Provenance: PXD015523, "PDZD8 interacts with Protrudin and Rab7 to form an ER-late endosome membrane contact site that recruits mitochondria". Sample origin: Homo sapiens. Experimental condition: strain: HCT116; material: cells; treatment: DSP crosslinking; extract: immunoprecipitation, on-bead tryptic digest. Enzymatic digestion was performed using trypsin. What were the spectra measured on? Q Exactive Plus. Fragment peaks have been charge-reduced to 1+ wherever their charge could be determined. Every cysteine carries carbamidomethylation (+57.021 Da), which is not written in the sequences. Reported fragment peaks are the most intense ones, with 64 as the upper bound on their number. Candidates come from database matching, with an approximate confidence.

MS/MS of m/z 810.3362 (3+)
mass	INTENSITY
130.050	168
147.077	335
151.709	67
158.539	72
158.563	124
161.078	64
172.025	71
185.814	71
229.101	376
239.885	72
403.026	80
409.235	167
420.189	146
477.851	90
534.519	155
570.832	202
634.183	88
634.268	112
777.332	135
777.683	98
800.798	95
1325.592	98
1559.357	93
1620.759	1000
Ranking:
#1 EEGRCSSSDDDTDVDMEGLRR, 60%
Fragment matches: nothing assigned